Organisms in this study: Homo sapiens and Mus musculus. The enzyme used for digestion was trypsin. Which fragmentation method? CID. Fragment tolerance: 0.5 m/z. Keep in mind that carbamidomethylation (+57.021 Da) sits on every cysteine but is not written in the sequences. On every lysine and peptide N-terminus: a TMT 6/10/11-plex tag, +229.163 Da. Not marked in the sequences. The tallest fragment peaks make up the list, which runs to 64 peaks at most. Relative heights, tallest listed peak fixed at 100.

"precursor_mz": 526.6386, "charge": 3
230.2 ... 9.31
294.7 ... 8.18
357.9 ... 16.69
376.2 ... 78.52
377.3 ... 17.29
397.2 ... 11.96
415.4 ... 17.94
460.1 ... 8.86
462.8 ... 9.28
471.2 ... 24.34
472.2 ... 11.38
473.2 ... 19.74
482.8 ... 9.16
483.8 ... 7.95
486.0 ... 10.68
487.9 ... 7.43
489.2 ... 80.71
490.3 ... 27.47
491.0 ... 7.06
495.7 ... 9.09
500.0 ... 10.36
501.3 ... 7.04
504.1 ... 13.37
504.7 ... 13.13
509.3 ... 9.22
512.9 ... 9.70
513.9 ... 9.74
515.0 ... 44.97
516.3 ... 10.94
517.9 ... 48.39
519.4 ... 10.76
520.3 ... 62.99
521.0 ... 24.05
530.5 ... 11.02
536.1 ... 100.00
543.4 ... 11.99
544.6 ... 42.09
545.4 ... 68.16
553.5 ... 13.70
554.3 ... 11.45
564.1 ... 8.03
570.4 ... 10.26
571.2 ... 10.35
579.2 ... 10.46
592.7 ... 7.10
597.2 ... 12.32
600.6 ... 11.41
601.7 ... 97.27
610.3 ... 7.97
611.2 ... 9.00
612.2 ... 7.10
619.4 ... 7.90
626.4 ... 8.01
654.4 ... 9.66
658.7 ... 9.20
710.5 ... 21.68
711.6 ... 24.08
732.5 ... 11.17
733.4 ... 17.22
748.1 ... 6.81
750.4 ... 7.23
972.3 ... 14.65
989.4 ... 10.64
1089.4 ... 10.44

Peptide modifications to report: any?
No, none.

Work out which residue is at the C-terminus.
That is lysine (K).

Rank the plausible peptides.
{"QDCETLLLK": "good, 85%"}

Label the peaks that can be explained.
y_1	376.2
y_1 M+1	377.3
y_2-H2O	471.2
b_2 or y_6^2+	473.2
y_2	489.2
y_2 M+1	490.3
b_7-H2O^2+	536.1
b_7^2+	545.4
y_7^2+	553.5
b_8-H2O^2+	592.7
b_8^2+	601.7
y_8^2+	611.2
b_7	1089.4

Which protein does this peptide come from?
SH2 domain-containing protein 1B (SH2D1B, O14796, Homo sapiens), residues 13 to 21.

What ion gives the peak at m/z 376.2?
The annotation at m/z 376.2 is y_1, which stands for the last residue (K), charge 1+.

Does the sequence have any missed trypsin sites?
None were missed.